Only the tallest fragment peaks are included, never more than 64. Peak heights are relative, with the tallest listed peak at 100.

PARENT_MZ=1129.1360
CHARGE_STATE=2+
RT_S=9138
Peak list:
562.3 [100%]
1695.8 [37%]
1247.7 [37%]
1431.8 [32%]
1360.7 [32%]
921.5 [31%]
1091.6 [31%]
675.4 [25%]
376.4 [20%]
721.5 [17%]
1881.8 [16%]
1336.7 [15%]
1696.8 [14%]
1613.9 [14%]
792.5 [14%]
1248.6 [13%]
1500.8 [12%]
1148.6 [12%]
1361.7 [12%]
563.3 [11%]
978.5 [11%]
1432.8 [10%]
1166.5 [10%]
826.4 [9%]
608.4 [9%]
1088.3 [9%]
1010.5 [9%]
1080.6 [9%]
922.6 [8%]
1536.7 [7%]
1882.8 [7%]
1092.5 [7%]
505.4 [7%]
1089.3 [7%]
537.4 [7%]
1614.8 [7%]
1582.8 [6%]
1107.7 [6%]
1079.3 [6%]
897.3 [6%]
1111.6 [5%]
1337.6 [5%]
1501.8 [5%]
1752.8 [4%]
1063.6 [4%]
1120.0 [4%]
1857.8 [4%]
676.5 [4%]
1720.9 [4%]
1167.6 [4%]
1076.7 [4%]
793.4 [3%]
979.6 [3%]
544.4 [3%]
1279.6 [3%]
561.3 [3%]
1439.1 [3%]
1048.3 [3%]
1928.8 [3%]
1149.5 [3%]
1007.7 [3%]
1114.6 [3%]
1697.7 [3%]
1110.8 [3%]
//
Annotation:
y1	376.4
y2	505.4
y3	562.3
y4	675.4
y5	826.4
y6	897.3
y7	1010.5
y9	1166.5
y10	1279.6
y11	1336.7
y13	1536.7
y15	1720.9
y16	1857.8
b3	537.4
b4	608.4
b5	721.5
b6	792.5
b7	921.5
b8	978.5
b9	1091.6
b10	1148.6
b11	1247.7
b12	1360.7
b13	1431.8
b14	1582.8
b15	1695.8
b16	1752.8
b17	1881.8
y3-18	544.4
a9	1063.6
precursor-18^2	1120.0
y3 iso1	563.3
y4 iso1	676.5
b6 iso1	793.4
b7 iso1	922.6
b8 iso1	979.6
y9 iso1	1167.6
b11 iso1	1248.6
y11 iso1	1337.6
b12 iso1	1361.7
b13 iso1	1432.8
b15 iso1	1696.8
b17 iso1	1882.8
Call: (+229.16)-VAHALAEGLGVIAC(+47.98)IGEK(+229.16)
Confidence: 0.90
Modifications: a TMT 6/10/11-plex tag on the N-terminus, trioxidation on C14 and a TMT 6/10/11-plex tag on K18
Theoretical neutral mass: 2256.2553 Da
Mass error: +0.9 ppm
Cleavages seen: 16 of 17
Species: Homo sapiens

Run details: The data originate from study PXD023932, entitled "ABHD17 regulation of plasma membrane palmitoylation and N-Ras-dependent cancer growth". This one is from Homo sapiens. OCI-AML3 cells treated with inhibitors and metabolically labelled with 17-octadecynoic acid (17-ODYA); click-chemistry enrichment of palmitoylated proteins, digestion, likely isobaric multiplexing; Orbitrap Fusion/Fusion Lumos LC-MS/MS. Sample conditions: strain: OCI-AML3; material: cells. Proteins were cut into peptides with trypsin. The fragments were produced by CID. The fragment scans are low resolution (about ±0.5 m/z).